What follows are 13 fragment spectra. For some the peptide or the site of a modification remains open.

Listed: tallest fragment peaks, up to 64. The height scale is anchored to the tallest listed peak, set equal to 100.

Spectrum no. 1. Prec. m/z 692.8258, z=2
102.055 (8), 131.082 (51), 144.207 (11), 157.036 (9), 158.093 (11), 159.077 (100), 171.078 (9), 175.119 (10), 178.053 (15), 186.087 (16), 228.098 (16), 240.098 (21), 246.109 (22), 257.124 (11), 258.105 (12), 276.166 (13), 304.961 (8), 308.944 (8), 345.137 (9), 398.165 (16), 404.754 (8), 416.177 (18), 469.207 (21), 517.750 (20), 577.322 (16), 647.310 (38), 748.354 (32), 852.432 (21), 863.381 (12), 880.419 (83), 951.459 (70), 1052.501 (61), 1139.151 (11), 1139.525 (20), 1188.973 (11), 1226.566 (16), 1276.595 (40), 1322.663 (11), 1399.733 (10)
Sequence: SASSTASTDTTLS(fo)K
Certainty: 0.15
Other possibilities: SASSTASTDT(fo)TLSK - 0.10; SASSTASTDTT(fo)LSK - 0.10; something else - 0.65
Peak labels (first sequence):
- b(2), 159.077
- y(8), 880.419
- y(9), 951.459
- y(10), 1052.501
- a(2), 131.082
- b(3), 246.109
- y(11), 1139.525
- y(10)-H2O++, 517.750
- b(5)-H2O, 416.177
- y(5), 577.322
- y(12), 1226.566
- b(3)-H2O, 228.098
- y(8)-NH3, 863.381

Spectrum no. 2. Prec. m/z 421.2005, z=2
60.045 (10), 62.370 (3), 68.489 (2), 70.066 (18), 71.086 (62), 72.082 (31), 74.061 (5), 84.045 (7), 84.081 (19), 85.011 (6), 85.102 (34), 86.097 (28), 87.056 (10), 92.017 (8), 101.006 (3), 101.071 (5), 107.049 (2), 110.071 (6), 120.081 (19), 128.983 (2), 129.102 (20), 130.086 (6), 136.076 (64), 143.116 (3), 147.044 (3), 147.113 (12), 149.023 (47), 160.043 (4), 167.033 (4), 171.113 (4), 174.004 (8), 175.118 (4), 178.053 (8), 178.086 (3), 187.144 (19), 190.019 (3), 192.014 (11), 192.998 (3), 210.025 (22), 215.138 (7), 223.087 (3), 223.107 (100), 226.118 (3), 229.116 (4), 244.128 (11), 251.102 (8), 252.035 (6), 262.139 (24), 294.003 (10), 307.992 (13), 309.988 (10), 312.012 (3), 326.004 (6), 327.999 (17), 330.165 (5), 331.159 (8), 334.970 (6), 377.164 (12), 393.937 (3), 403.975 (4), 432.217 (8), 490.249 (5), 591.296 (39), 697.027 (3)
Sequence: SYTLDS(fo)K
Certainty: 0.90
Formula: C36H56N8O15
Mass error: -0.1 ppm
Matched intensity: 44%
From protein: YceI-like domain-containing protein (SAMN05444388_101123, A0A1M5FVS6)
Peak labels:
- a(2), 223.107
- immonium Y, 136.076
- y(5), 591.296
- immonium L/I, 86.097
- y(2), 262.139
- y(1)-H2O, 129.102
- immonium K-NH3, 84.081
- y(3), 377.164
- y(1), 147.113
- y(2)-H2O, 244.128
- a(1), 60.045
- b(2), 251.102
- y(1)-NH3, 130.086
- TLD internal, 330.165
- y(4), 490.249
- immonium T, 74.061

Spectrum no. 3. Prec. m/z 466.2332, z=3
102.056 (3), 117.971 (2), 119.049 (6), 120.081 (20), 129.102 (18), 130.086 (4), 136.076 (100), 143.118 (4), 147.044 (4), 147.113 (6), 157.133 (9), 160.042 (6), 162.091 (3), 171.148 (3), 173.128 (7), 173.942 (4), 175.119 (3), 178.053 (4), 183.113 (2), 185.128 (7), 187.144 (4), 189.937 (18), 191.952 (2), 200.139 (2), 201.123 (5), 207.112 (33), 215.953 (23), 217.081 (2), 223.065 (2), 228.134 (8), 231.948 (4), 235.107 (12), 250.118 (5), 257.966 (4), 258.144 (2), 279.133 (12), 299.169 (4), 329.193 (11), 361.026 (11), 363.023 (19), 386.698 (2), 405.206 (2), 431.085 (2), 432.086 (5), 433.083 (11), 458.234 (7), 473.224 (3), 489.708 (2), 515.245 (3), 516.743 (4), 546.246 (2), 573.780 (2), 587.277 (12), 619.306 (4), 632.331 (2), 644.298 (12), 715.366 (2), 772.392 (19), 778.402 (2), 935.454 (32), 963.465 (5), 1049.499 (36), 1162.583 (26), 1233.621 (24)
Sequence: YALNYKE(cam)EGPR
Certainty: 0.45
Other possibilities: YALNYK(cam)EEGPR - 0.30; something else - 0.25
Peak labels (first sequence):
- immonium Y, 136.076
- y(8), 1049.499
- a(2), 207.112
- y(7), 935.454
- y(9), 1162.583
- y(10), 1233.621
- y(6), 772.392
- b(2), 235.107
- y(5), 644.298
- y(3), 329.193
- AL-CO internal, 157.133
- LN internal, 228.134
- AL internal, 185.128
- y(4), 458.234
- y(8)-NH3++, 516.743
- ALN internal, 299.169
- y(1), 175.119
- immonium E, 102.056
- y(6)++, 386.698
- LN-CO internal, 200.139

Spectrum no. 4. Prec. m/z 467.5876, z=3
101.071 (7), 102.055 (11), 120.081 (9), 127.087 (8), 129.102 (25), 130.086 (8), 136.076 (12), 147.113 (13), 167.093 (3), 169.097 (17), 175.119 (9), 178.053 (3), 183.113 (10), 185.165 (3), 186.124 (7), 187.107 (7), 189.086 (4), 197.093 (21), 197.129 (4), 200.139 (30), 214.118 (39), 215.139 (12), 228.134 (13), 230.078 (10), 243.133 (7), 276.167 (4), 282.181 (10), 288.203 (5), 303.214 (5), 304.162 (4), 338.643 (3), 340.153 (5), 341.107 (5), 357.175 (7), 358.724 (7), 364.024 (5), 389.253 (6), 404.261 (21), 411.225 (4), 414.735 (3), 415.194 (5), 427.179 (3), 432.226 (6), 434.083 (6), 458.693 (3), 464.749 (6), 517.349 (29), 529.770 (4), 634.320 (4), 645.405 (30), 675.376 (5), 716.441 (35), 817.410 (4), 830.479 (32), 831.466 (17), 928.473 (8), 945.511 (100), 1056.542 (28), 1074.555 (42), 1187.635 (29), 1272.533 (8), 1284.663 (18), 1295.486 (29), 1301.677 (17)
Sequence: VNLENN(deam)AQITRK
Certainty: 0.75
Other possibilities: VNLEN(deam)NAQITRK - 0.25
From protein: RemA (remA, A5FLS4)
Peak labels (first sequence):
- y(8), 945.511
- y(9), 1074.555
- b(2), 214.118
- y(6), 716.441
- NL-CO internal, 200.139
- y(5), 645.405
- y(4), 517.349
- y(10), 1187.635
- y(9)-H2O, 1056.542
- y(1)-H2O, 129.102
- b(2)-NH3, 197.093
- y(3), 404.261
- y(11)-NH3, 1284.663
- y(11), 1301.677
- y(7), 831.466
- NL internal, 228.134
- y(1), 147.113
- IT internal, 215.139
- immonium E, 102.055
- NN(deam) internal, 230.078
- y(1)-NH3, 130.086
- immonium Q, 101.071
- y(6)++, 358.724
- NLE internal, 357.175
- LE internal, 243.133
- a(2), 186.124
- y(8)-NH3++, 464.749
- y(2), 303.214
- IT-H2O internal, 197.129

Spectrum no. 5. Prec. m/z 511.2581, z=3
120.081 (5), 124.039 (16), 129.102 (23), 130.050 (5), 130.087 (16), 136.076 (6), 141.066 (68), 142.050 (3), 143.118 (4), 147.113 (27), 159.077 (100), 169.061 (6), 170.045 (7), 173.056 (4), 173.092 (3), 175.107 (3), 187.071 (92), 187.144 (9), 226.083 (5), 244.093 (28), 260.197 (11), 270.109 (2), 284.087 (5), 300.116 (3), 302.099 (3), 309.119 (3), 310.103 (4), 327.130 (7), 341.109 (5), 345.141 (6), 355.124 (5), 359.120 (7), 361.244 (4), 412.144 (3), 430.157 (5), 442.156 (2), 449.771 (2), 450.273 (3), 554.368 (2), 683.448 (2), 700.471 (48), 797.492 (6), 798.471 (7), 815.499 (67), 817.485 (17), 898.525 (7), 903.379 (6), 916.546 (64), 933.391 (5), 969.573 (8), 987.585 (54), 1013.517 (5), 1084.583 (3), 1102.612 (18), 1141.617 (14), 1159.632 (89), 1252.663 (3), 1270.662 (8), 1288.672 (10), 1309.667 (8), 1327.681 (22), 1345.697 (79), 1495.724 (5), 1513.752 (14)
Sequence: AE(cam)DGLNTTIGEGGIK
Certainty: 0.15
Other possibilities: AED(cam)GLNTTIGEGGIK - 0.10; (cam)-AEDGLNTTIGEGGIK - 0.10; something else - 0.65
Peak labels (first sequence):
- y(12), 1159.632
- y(1), 147.113
- y(1)-H2O, 129.102
- y(11), 1102.612
- y(1)-NH3, 130.087
- y(12)-H2O, 1141.617
- y(2), 260.197
- a(3), 345.141
- b(3)-H2O, 355.124
- b(4), 430.157
- b(4)-H2O, 412.144

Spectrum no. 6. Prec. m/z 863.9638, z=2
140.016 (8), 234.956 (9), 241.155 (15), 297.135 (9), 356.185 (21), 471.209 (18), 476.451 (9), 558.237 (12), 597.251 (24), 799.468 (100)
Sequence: (fo)-VLDDSGVTIPGANVTLK
Certainty: 0.40
Other possibilities: something else - 0.60
Peak labels:
- y(8), 799.468
- b(6)-H2O, 597.251
- b(3), 356.185
- b(4), 471.209
- b(2), 241.155
- b(5), 558.237

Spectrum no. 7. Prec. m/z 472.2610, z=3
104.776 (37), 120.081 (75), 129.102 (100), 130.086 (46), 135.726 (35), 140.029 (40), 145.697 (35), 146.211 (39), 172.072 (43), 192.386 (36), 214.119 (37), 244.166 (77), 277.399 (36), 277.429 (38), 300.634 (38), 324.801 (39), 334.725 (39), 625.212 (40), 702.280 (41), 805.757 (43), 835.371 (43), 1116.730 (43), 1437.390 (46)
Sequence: NVHPLM(ox)SLVYPK isolated at M+1
Certainty: 0.40
Other possibilities: something else - 0.60
Peak labels:
- y(1)-H2O, 129.102
- y(2), 244.166
- y(1)-NH3, 130.086
- b(2), 214.119

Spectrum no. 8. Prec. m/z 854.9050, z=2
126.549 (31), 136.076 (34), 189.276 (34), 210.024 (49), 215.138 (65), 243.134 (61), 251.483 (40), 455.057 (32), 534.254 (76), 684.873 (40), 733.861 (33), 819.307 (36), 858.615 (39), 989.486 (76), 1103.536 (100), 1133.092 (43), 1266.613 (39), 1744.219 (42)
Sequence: LEEAYNNN(deam)IITEER
Certainty: 0.60
Other possibilities: LEEAYNN(deam)NIITEER - 0.25; something else - 0.15
From protein: beta-N-acetylhexosaminidase (Fjoh_4819, A5FAE4)
Peak labels (first sequence):
- y(9), 1103.536
- y(4), 534.254
- y(8), 989.486
- a(2), 215.138
- b(2), 243.134
- y(10), 1266.613
- immonium Y, 136.076

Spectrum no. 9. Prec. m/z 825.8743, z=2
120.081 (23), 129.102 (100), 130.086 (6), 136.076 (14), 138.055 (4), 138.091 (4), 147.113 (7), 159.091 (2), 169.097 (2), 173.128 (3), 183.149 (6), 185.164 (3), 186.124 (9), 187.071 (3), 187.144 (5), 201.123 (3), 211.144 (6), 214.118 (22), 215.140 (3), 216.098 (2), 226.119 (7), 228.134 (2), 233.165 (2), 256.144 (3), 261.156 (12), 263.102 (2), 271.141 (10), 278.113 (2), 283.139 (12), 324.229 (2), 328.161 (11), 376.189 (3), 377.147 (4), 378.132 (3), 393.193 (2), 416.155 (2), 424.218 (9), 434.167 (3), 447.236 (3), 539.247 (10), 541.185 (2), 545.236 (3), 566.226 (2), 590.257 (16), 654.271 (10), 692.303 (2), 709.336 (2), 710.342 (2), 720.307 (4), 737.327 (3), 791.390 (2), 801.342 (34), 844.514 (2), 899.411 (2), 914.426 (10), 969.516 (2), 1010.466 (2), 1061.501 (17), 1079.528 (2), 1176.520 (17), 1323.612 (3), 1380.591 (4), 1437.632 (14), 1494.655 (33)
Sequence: (cam)-VGGGFDFIFDDYNK
Certainty: 0.70
Other possibilities: something else - 0.30
Peak labels:
- a(1), 129.102
- y(6), 801.342
- y(13), 1494.655
- immonium F, 120.081
- b(2), 214.118
- y(9), 1176.520
- y(8), 1061.501
- b(6), 590.257
- y(12), 1437.632
- immonium Y, 136.076
- y(2), 261.156
- b(4), 328.161
- y(5), 654.271
- y(4), 539.247
- y(7), 914.426
- b(3), 271.141
- a(2), 186.124
- y(3), 424.218
- y(1), 147.113
- y(1)-NH3, 130.086
- GGFD internal, 377.147
- FDD internal, 378.132
- b(7), 737.327
- DFI internal, 376.189
- YN internal, 278.113
- FD internal, 263.102
- a(7), 709.336

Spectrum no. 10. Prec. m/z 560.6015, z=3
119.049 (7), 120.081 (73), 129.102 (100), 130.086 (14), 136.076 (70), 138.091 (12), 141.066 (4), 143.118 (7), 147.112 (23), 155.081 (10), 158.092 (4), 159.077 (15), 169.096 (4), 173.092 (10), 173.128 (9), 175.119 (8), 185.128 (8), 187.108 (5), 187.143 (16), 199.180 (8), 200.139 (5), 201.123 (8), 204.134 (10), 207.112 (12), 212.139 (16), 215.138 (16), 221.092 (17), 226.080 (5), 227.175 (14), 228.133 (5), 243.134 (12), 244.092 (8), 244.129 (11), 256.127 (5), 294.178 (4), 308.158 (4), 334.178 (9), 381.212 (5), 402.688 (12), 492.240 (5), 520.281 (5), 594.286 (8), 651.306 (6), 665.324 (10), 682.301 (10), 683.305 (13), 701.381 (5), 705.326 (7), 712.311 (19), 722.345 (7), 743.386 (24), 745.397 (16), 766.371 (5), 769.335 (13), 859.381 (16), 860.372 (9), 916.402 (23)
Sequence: SKYNTAVFSD(cam)EYAK
Certainty: 0.45
Other possibilities: SKYNTAVFSDE(cam)YAK - 0.20; (cam)-SKYNTAVFSDEYAK - 0.05; something else - 0.30
Peak labels (first sequence):
- y(1)-H2O, 129.102
- immonium F, 120.081
- immonium Y, 136.076
- y(7), 916.402
- y(1), 147.112
- y(1)-NH3, 130.086
- y(6), 769.335
- b(6), 665.324
- y(5), 682.301
- VFS internal, 334.178
- b(5), 594.286
- y(2)-NH3, 201.123
- y(11)++, 651.306
- y(4)-H2O, 492.240
- y(3), 381.212
- y(2)-H2O, 200.139

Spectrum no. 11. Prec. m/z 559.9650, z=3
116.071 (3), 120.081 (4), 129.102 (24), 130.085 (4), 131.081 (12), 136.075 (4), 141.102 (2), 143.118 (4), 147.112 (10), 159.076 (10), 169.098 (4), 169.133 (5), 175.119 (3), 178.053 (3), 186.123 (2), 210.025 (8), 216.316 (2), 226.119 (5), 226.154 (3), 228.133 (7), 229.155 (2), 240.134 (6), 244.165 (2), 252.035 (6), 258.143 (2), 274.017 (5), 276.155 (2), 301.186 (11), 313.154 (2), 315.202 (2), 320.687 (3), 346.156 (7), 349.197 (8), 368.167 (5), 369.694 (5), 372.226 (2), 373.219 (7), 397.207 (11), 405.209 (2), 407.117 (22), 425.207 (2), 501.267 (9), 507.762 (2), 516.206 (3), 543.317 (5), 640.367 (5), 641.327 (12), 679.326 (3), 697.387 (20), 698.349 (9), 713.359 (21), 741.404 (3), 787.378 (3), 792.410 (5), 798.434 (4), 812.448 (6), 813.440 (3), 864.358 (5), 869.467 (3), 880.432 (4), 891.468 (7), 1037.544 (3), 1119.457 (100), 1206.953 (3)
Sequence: SAEKPQPAATPVE(cam)APK
Certainty: 0.75
Other possibilities: something else - 0.25
Peak labels:
- y(1)-H2O, 129.102
- y(6), 697.387
- b(6), 641.327
- a(2), 131.081
- b(2), 159.076
- y(1), 147.112
- y(4), 501.267
- y(6)++, 349.197
- PAA internal, 240.134
- b(7)++, 369.694
- y(7), 798.434
- y(1)-NH3, 130.085
- y(2)-H2O, 226.154
- y(8), 869.467
- y(3), 315.202
- y(2), 244.165
- b(8)++, 405.209

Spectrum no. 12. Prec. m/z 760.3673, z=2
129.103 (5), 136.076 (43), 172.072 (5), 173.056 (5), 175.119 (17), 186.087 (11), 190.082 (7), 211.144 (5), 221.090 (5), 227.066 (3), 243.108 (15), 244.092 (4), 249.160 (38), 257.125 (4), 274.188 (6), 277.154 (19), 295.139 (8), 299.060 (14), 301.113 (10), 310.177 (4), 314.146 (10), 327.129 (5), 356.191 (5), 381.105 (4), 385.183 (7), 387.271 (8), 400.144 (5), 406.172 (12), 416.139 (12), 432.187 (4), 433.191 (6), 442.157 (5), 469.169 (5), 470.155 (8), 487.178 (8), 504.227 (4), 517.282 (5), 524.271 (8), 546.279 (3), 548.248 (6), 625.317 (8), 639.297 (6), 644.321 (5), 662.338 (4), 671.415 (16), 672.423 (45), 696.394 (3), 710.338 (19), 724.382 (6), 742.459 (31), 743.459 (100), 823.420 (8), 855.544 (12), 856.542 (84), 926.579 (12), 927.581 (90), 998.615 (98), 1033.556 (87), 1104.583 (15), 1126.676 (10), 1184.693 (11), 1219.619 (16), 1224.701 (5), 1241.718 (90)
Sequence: N(deam)GQDAPLIADDVYK
Certainty: 0.95
Formula: C66H102N16O25
Mass error: -0.1 ppm
Matched intensity: 24%
From protein: Ribonucleoside-diphosphate reductase (SAMN05444388_11141, A0A1M5T9S9)
Peak labels:
- y(9), 1033.556
- immonium Y, 136.076
- y(6), 710.338
- y(11), 1219.619
- y(10), 1104.583
- b(4), 416.139
- b(3), 301.113
- b(5), 487.178
- PLIADD internal, 625.317
- y(7), 823.420
- b(5)-NH3, 470.155
- y(4), 524.271
- y(5), 639.297
- y(1)-H2O, 129.103
- y(9)++, 517.282
- b(2), 173.056
- b(5)-H2O, 469.169
- y(2), 310.177

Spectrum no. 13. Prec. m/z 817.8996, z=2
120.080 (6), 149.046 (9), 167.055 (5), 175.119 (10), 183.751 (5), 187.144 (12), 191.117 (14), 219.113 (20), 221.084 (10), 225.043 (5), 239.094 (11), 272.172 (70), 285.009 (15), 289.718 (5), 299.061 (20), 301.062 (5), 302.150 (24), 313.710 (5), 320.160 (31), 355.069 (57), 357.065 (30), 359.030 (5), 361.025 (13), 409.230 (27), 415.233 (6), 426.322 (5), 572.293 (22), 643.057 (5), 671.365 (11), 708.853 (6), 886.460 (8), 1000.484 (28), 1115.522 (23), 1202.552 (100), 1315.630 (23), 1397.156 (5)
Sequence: AFTISDNSQVYHPR
Certainty: 0.99
Formula: C72H107N21O23
Mass error: -0.1 ppm
Matched intensity: 65%
From protein: DUF541 domain-containing protein (SAMN05444388_11433, A0A1M6XYU0)
Peak labels:
- y(10), 1202.552
- y(2), 272.172
- b(3), 320.160
- y(8), 1000.484
- y(3), 409.230
- b(3)-H2O, 302.150
- y(9), 1115.522
- y(11), 1315.630
- y(4), 572.293
- b(2), 219.113
- a(2), 191.117
- y(5), 671.365
- y(1), 175.119
- y(7), 886.460
- y(12)++, 708.853
- b(4)-H2O, 415.233
- immonium F, 120.080

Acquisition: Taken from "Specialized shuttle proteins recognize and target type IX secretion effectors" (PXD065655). The material is from Flavobacterium johnsoniae. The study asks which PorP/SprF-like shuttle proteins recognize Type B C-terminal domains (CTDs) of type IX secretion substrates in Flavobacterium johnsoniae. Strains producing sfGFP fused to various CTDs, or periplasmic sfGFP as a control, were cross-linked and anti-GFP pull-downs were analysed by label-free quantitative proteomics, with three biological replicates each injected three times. The digestion used trypsin. MS/MS acquired on Q Exactive Plus. The peak lists were processed by MaxQuant, which moves fragments of known charge to their 1+ m/z.